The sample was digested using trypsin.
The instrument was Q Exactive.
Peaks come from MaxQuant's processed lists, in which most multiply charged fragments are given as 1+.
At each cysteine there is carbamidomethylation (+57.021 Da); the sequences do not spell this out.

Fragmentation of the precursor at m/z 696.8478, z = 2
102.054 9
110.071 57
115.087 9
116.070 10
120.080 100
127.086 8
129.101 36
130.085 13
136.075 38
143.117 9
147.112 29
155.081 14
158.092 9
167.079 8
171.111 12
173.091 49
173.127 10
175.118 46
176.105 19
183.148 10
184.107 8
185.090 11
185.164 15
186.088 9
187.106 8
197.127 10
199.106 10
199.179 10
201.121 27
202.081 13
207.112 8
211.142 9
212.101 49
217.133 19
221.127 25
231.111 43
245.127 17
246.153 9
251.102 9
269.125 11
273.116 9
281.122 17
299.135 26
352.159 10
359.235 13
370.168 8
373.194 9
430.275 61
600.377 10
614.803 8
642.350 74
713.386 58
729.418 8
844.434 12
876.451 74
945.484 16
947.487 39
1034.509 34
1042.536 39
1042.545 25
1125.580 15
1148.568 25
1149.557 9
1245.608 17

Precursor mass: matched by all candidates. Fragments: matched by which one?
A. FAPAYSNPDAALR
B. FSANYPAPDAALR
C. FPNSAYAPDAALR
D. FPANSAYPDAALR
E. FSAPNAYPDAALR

C

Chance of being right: 0.99
What each peak is:
  120.080 immonium F
  136.075 immonium Y
  158.092 y1-NH3
  175.118 y1
  184.107 internal PN-CO
  202.081 internal NS
  212.101 internal PN
  217.133 a2
  245.127 b2
  273.116 internal NSA
  281.122 internal PNS-H2O
  299.135 internal PNS
  359.235 y3
  370.168 internal PNSA
  430.275 y4
  614.803 y12-NH3 2+
  642.350 y6
  713.386 y7
  876.451 y8
  947.487 y9
  1034.509 y10
  1148.568 y11
  1245.608 y12